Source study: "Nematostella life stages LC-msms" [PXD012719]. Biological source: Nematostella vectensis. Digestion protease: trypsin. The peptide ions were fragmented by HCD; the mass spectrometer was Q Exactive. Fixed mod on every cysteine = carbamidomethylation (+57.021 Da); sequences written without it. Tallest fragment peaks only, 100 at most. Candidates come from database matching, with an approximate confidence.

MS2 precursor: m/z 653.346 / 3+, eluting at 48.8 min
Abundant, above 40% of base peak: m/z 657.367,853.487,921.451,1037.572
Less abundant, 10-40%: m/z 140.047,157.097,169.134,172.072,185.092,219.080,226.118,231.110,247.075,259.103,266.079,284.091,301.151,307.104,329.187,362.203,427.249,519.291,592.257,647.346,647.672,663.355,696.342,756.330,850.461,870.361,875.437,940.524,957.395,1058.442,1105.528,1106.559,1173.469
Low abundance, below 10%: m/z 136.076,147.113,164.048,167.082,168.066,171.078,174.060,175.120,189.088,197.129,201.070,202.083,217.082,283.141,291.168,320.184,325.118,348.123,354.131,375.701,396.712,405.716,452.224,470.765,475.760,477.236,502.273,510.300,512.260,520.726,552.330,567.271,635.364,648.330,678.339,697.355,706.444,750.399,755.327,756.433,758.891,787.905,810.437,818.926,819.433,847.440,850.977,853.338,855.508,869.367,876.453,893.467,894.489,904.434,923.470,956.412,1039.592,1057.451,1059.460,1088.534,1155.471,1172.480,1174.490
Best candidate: (carb)-GASPRPSPQPSPVPQRKE, high
Chemical formula: C83H136N28O27
Calculated monoisotopic mass: 1957.0130 Da
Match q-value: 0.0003
Protein match: UspA domain-containing protein (NEMVEDRAFT_v1g242153, A7S1A8)
Residues: 154-171
Neutral mass: 1957.016 Da
Annotation: 853.487 -> y7 | 921.451 -> b9 | 657.367 -> y5 | 1037.572 -> y9 | 172.072 -> b2 | 519.291 -> y9²⁺ | 696.342 -> b7 | 427.249 -> y7²⁺ | 259.103 -> b3 | 169.134 -> int. PV-CO | 329.187 -> y5²⁺ | 157.097 -> int. SP-CO | 663.355 -> int. PRPSPQ | 226.118 -> int. PQ | 185.092 -> int. SP | 1105.528 -> b11 | 647.672 -> prec-NH3³⁺ | 850.461 -> y15²⁺ | 940.524 -> y8 | 647.346 -> prec-H2O³⁺ | 231.110 -> a3 | 197.129 -> int. PV | 512.260 -> b5 | 452.224 -> b9-H2O²⁺ | 756.433 -> y6 | 470.765 -> y8²⁺ | 320.184 -> y5-H2O²⁺ | 167.082 -> int. SP-H2O | 904.434 -> b9-NH3